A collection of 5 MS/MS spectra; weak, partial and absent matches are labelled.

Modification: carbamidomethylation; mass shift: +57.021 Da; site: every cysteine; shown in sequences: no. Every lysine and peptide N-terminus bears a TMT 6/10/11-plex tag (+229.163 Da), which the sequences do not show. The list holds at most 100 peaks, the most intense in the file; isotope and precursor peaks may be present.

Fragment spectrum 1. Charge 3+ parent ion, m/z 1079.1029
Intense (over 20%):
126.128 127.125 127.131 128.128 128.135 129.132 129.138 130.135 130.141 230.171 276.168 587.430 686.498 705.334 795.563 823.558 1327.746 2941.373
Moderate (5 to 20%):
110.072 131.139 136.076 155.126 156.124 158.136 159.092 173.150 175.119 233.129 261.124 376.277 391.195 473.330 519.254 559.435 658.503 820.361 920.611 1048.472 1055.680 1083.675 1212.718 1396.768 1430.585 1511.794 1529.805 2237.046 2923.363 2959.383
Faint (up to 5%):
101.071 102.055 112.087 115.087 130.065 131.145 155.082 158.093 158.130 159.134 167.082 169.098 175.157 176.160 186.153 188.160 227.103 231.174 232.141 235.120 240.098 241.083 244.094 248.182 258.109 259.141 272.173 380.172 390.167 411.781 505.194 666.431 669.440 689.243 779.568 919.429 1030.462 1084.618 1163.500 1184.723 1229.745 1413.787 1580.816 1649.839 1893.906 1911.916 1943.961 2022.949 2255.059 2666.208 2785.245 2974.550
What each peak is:
  101.071 immonium Q
  102.055 immonium E
  110.072 immonium H
  112.087 immonium R-NH3
  126.128 reporter
  127.125 reporter
  127.131 reporter
  128.128 reporter
  128.135 reporter
  129.132 reporter
  129.138 reporter
  130.135 reporter
  130.141 reporter
  131.139 reporter
  131.145 reporter
  136.076 immonium Y
  158.093 y1-NH3
  159.092 immonium W
  175.119 y1
  230.171 intact tag
  231.174 intact tag iso1
  233.129 int PY-CO
  235.120 int HP
  244.094 int QD
  259.141 y2-NH3
  261.124 int PY
  276.168 y2
  390.167 int PYE
  391.195 y3
  505.194 int PYED
  519.254 y4
  559.435 a1
  587.430 b1
  658.503 a2
  686.498 b2
  705.334 y5
  795.563 a3
  820.361 y6
  823.558 b3
  919.429 y7
  920.611 b4
  1030.462 y8-H2O
  1048.472 y8
  1055.680 a5
  1083.675 b5
  1163.500 y9
  1184.723 a6
  1212.718 b6
  1327.746 b7
  1396.768 b8-H3PO4
  1511.794 b9-H3PO4
Assignment: KVHPYEDS[+79.9663]DS[+79.9663]S[+79.9663]EDEVDWQDTR (0.95)
Residues whose order the peaks leave open: S8-E12

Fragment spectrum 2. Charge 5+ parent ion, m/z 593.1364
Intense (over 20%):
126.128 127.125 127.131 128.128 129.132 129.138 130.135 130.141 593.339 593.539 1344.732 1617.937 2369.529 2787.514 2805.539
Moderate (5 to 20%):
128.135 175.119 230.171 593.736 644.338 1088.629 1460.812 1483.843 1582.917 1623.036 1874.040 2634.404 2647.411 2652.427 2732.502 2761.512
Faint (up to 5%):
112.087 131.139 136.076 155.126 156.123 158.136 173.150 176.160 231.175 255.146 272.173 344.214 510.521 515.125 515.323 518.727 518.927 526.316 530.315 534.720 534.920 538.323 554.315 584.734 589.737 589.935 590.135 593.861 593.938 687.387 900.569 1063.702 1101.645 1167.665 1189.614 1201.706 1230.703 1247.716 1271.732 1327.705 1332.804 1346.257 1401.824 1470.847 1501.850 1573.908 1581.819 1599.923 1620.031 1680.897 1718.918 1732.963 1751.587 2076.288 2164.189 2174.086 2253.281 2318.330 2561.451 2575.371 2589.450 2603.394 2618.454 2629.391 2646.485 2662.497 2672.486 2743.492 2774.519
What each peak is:
  112.087 immonium R-NH3
  126.128 reporter
  127.125 reporter
  127.131 reporter
  128.128 reporter
  128.135 reporter
  129.132 reporter
  129.138 reporter
  130.135 reporter
  130.141 reporter
  131.139 reporter
  175.119 y1
  230.171 intact tag
  231.175 intact tag iso1
  255.146 y2-NH3
  272.173 y2
  344.214 b1
  530.315 int N[+0.9840]GK
  589.737 parent-NH3^5
  589.935 parent-NH3^5 iso1
  590.135 parent-NH3^5 iso2
  644.338 y6
  900.569 b4
  1088.629 y8
  1101.645 b6
  1327.705 b8-NH3
  1344.732 b8
  1599.923 y11-H2O
  1617.937 y11
  1732.963 y12
  1874.040 b11
  2318.330 b13
  2561.451 a16
  2589.450 b16
  2618.454 y18
  2672.486 b17-H2O
Assignment: NAQKSNQN[+0.9840]GKDSKPSSTPR (0.98)
Residues whose order the peaks leave open: A2-K4, S5-N6, G9-D11, S12-K13, P14-S16

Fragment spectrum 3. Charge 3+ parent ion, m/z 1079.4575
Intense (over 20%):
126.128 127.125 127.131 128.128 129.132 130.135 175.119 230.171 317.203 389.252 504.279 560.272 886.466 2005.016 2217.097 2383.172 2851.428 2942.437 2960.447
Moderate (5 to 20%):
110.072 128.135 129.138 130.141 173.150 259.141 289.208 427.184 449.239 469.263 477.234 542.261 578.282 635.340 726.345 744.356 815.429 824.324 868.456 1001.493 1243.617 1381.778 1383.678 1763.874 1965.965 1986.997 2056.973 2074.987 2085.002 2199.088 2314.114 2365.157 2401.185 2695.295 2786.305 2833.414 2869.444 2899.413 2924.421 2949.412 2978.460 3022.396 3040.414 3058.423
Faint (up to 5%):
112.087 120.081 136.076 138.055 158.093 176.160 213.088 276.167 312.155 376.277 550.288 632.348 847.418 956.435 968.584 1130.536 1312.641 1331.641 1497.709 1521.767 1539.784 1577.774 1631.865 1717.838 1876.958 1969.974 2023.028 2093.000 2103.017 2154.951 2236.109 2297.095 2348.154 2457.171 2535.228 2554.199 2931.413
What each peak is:
  110.072 immonium H
  112.087 immonium R-NH3
  126.128 reporter
  127.125 reporter
  127.131 reporter
  128.128 reporter
  128.135 reporter
  129.132 reporter
  129.138 reporter
  130.135 reporter
  130.141 reporter
  158.093 y1-NH3
  175.119 y1
  213.088 int PD
  230.171 intact tag
  259.141 y2-NH3
  276.167 y2
  289.208 a1
  312.155 int PVD
  317.203 b1
  389.252 y3
  427.184 int PVDD
  449.239 a2
  477.234 b2
  504.279 y4
  560.272 b3-H3PO4
  815.429 y7
  824.324 b5-H3PO4
  868.456 y8-H2O
  886.466 y8
  1001.493 y9
  1130.536 y10
  1243.617 y11
  1312.641 y12-H3PO4
  1383.678 y13-H3PO4
  1539.784 y14-H3PO4
  1763.874 y16-H3PO4
  1876.958 y17-H3PO4
  2005.016 y18-H3PO4
  2217.097 y20-H3PO4
Assignment: SCT[+79.9663]PS[+79.9663]PDQISHRAS[+79.9663]LEDAPVDDLTR (0.80) or SCTPS[+79.9663]PDQIS[+79.9663]HRAS[+79.9663]LEDAPVDDLTR (0.10) or SCT[+79.9663]PSPDQIS[+79.9663]HRAS[+79.9663]LEDAPVDDLTR (0.05)

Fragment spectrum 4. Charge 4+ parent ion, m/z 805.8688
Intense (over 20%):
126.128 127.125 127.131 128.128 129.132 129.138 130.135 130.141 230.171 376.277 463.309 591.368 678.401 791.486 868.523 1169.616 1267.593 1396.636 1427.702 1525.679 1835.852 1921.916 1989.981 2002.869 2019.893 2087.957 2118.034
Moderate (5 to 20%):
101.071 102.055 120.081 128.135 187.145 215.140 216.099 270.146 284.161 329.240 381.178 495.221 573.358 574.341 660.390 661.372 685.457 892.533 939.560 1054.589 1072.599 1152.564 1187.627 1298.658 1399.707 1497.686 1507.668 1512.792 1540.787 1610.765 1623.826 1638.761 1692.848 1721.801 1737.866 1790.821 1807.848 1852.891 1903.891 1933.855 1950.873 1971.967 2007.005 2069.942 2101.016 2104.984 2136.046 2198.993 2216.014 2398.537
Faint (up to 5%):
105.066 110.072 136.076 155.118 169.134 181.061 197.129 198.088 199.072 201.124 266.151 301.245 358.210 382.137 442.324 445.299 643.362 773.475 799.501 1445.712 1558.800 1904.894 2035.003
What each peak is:
  101.071 immonium Q
  102.055 immonium E
  126.128 reporter
  127.125 reporter
  127.131 reporter
  128.128 reporter
  128.135 reporter
  129.132 reporter
  129.138 reporter
  130.135 reporter
  130.141 reporter
  187.145 int LT-CO
  197.129 int LT-H2O
  198.088 int SQ-H2O
  201.124 int LS
  215.140 int LT
  216.099 int SQ
  230.171 intact tag
  301.245 a1
  329.240 b1
  376.277 y1
  382.137 int S[+79.9663]LT
  442.324 b2
  445.299 y2-H2O
  463.309 y2
  495.221 int S[+79.9663]LTL
  573.358 y3-H2O
  574.341 y3-NH3
  591.368 y3
  660.390 y4-H2O
  661.372 y4-NH3
  678.401 y4
  685.457 b4
  773.475 y5-H2O
  791.486 y5
  799.501 b5
  868.523 b6-H3PO4
  892.533 y6
  939.560 b7-H3PO4
  1054.589 b8-H3PO4
  1152.564 b8
  1169.616 b9-H3PO4
  1267.593 b9
  1298.658 b10-H3PO4
  1396.636 b10
  1427.702 b11-H3PO4
  1497.686 a11
  1507.668 b11-H2O
  1525.679 b11
  1540.787 b12-H3PO4
  1610.765 a12
  1638.761 b12
  1721.801 b13-H3PO4
  1835.852 b14-H3PO4
  1950.873 b15-H3PO4
Assignment: VLSRNS[+79.9663]ADDEELT[+79.9663]NDS[+79.9663]LTLSQSK (0.95)
Residues whose order the peaks leave open: S3-R4, S6-D8, T13-L17

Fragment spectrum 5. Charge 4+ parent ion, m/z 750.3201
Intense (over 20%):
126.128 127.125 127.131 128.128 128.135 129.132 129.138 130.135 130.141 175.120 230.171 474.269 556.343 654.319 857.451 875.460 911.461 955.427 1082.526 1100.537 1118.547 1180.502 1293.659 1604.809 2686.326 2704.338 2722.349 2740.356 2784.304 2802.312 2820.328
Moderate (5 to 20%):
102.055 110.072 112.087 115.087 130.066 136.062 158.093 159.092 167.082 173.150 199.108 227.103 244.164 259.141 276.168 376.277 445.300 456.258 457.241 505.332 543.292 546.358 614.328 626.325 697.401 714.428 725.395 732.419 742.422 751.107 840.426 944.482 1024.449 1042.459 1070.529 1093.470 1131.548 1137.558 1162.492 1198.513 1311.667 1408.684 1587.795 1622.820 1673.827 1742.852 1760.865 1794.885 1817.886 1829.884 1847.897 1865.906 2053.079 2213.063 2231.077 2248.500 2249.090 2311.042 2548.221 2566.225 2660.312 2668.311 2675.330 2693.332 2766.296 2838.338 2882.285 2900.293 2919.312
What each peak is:
  102.055 immonium E
  112.087 immonium R-NH3
  126.128 reporter
  127.125 reporter
  127.131 reporter
  128.128 reporter
  128.135 reporter
  129.132 reporter
  129.138 reporter
  130.135 reporter
  130.141 reporter
  158.093 y1-NH3
  159.092 immonium W
  175.120 y1
  230.171 intact tag
  244.164 b2++
  259.141 y2-NH3
  276.168 y2
  456.258 y4-H2O
  457.241 y4-NH3
  474.269 y4
  543.292 y5-H3PO4
  556.343 b3-H3PO4
  614.328 y6-H3PO4
  626.325 a3
  654.319 b3
  742.422 b4-H3PO4
  857.451 b5-H3PO4
  911.461 y9-H3PO4
  944.482 b6-H3PO4
  955.427 b5
  1024.449 b6-H2O
  1042.459 b6
  1137.558 y11-H3PO4
  1198.513 b8-H3PO4
  1293.659 y12-H3PO4
  1408.684 y13-H3PO4
  1604.809 y15-H3PO4
Assignment: TRS[+79.9663]WDSSS[+79.9663]PVDRPEPEAAS[+79.9663]PTTR (0.85) or TRS[+79.9663]WDSS[+79.9663]SPVDRPEPEAAS[+79.9663]PTTR (0.10)
Residues whose order the peaks leave open: T1-R2, W4-D5, S7-S19, P20-T21

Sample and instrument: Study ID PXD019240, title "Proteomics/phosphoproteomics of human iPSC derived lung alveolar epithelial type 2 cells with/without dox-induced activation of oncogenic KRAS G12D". Sample source (organism): Homo sapiens. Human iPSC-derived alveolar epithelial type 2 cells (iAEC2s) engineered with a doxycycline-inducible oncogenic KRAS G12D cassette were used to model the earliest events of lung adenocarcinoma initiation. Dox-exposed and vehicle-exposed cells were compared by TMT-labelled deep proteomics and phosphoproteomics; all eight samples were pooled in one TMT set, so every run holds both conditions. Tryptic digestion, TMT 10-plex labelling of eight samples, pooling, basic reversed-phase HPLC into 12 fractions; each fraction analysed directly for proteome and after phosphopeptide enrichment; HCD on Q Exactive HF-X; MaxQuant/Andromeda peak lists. Proteins were subjected to digestion with trypsin. Run on Q Exactive HF-X. Fragments with a clear isotope pattern were recalculated as singly charged ions.